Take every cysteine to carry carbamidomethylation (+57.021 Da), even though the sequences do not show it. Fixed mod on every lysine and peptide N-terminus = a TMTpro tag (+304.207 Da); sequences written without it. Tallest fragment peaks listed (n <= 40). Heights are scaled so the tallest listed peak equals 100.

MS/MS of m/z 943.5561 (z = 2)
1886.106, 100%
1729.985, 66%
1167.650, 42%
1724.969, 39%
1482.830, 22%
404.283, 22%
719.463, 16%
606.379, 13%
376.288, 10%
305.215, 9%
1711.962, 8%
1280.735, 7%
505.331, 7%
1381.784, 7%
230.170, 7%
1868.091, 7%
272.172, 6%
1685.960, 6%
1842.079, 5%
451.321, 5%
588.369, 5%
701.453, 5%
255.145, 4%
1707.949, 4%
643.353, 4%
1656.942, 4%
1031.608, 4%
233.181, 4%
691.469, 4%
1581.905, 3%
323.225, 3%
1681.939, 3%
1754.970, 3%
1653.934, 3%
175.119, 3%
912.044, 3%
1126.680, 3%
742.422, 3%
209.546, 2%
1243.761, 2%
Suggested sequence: VTTLPNTLVGNTVPR
Conf.: 0.99
Mods: only the fixed ones
Elemental formula: C77[13C]7H145N21[15N]2O25
Monoisotopic mass: 1885.0958 Da
Bonds covered: 9 of 14
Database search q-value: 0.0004
Protein match: lysophospholipase (PNPLA7, A0A9F2QA22)
Neutral mass: 1885.098 Da
Fragment matches:
  175.12 y1
  272.17 y2
  643.35 y6
  742.42 y7
  1167.65 y11
  1280.74 y12
  1381.78 y13
  1482.83 y14
  404.28 b1
  505.33 b2
  606.38 b3
  719.46 b4
  1031.61 b7
  1243.76 b9
  255.15 y2-NH3
  588.37 b3-H2O
  701.45 b4-H2O
  1126.68 b8-H2O
  376.29 a1
  691.47 a4
  1886.11 p
  305.22 intact tag

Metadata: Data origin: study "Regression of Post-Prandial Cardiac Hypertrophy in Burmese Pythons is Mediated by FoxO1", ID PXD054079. This sample is of Python bivittatus origin. Conditions of this sample: material: heart ventricle tissue; mixed: pooled feeding timepoints (TMT multiplex). Digestion enzyme: trypsin. Spectra from Q Exactive HF-X. Where isotope peaks gave a fragment's charge, it was converted to its singly charged m/z.